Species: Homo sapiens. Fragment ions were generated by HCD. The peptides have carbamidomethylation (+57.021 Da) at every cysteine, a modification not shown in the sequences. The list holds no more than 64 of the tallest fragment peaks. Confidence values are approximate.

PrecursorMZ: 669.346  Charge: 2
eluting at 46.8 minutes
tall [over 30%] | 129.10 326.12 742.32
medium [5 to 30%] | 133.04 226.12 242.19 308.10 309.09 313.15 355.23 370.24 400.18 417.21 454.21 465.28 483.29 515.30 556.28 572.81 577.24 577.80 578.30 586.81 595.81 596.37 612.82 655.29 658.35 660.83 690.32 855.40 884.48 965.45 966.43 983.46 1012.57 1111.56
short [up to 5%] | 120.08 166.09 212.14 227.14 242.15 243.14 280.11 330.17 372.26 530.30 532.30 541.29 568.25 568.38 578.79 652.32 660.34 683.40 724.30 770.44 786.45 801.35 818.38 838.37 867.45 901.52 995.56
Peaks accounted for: {"imm(F)": 120.08, "imm(C(cam))": 133.04, "y1": 166.09, "b2": 227.14, "QI internal": 242.15, "LK internal": 242.19, "NK internal": 243.14, "y2-H2O": 308.10, "y2": 326.12, "SNK internal": 330.17, "b3": 355.23, "LKQ internal": 370.24, "SSNK internal": 417.21, "y3": 454.21, "b4-H2O": 465.28, "b4": 483.29, "y9++": 556.28, "a5": 568.38, "b10-H2O++": 577.80, "b10-NH3++": 578.30, "b10++": 586.81, "b5": 596.37, "y10++": 612.82, "y5": 655.29, "parent-H2O++": 660.34, "parent-NH3++": 660.83, "b6": 683.40, "y6-H2O": 724.30, "y6": 742.32, "b7": 770.44, "y7-NH3": 838.37, "y7": 855.40, "b8-NH3": 867.45, "b8": 884.48, "y8-H2O": 965.45, "y8-NH3": 966.43, "y8": 983.46, "b9": 1012.57, "y9": 1111.56}
Candidate sequences:
#1 (ac)-ALKQISSNKCF (confidence 0.99)
Modifications: acetylation on the N-terminus; Formula: C58H96N16O18S; Bonds covered: 10 of 10; Protein's organism: Homo sapiens; Order not shown by the fragments: none